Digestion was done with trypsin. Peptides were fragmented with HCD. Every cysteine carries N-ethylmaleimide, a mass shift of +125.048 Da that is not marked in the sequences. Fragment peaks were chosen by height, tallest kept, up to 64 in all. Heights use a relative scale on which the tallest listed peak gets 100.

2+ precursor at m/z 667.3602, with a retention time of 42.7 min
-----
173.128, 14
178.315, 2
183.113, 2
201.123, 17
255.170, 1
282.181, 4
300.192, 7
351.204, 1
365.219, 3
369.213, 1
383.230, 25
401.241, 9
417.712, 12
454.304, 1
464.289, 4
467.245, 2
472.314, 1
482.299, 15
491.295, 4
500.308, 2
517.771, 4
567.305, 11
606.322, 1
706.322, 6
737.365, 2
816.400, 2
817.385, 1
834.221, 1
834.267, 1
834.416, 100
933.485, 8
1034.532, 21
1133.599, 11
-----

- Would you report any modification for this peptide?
  None.

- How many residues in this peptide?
  The peptide is 12 residues long.

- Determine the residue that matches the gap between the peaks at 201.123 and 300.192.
  Subtraction gives 99.069, which matches the residue mass of valine (V) (99.068).

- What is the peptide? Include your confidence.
  1) SIVTVPMDTSRK, probability 0.99

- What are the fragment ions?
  [(173.128, "a2"), (183.113, "b2-H2O"), (201.123, "b2"), (282.181, "b3-H2O"), (300.192, "b3"), (383.230, "b4-H2O"), (401.241, "b4"), (417.712, "y7++"), (467.245, "y8++"), (472.314, "a5"), (482.299, "b5-H2O"), (491.295, "y4"), (500.308, "b5"), (517.771, "y9++"), (567.305, "y10++"), (606.322, "y5"), (737.365, "y6"), (816.400, "y7-H2O"), (817.385, "y7-NH3"), (834.416, "y7"), (933.485, "y8"), (1034.532, "y9"), (1133.599, "y10")]